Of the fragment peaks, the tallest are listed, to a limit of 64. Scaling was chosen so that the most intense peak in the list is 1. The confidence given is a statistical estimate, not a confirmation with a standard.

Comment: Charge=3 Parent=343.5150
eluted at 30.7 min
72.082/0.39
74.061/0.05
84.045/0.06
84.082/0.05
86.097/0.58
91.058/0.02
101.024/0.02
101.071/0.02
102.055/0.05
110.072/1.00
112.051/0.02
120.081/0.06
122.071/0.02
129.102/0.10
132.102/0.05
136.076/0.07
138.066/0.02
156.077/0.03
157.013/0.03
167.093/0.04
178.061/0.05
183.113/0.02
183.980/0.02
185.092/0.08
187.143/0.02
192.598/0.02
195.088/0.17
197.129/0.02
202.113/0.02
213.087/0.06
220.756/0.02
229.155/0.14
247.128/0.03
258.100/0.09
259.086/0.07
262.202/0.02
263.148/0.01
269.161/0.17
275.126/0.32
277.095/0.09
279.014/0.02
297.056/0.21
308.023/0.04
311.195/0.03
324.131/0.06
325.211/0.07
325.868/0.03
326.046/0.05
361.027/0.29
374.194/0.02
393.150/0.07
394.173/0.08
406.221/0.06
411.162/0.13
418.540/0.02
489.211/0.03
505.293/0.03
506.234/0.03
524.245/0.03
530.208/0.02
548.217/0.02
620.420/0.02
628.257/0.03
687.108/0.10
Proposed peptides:
- GHESLVHHI, confident, 99%
Modified residues: none; Molecular formula: C45H69N15O13; Calculated monoisotopic mass: 1027.5199 Da; Mass error: +3.1 ppm; Bonds covered: 7 of 8; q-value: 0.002; From protein: DBH-like monooxygenase protein 1 (MOXD1, Q6UVY6); Taxon: Homo sapiens; Stretches of unproven order: G1-H2
Assigned peaks: V immonium = 72.082 | E-H2O immonium = 84.045 | L/I immonium = 86.097 | E immonium = 102.055 | H immonium = 110.072 | y(1) = 132.102 | a(2) = 167.093 | b(2) = 195.088 | y(2) = 269.161 | int(HH) = 275.126 | b(3) = 324.131 | int(VHH) = 374.194 | b(4)-H2O = 393.150 | y(3) = 406.221 | b(4) = 411.162 | y(4) = 505.293 | b(5)-H2O = 506.234 | b(5) = 524.245

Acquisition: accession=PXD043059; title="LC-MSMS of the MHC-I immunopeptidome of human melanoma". Origin (species): Homo sapiens. The sample: extract: MHC class I immunoprecipitated peptides. The samples were not digested with a protease. Measurements were performed with orbitrap as the instrument.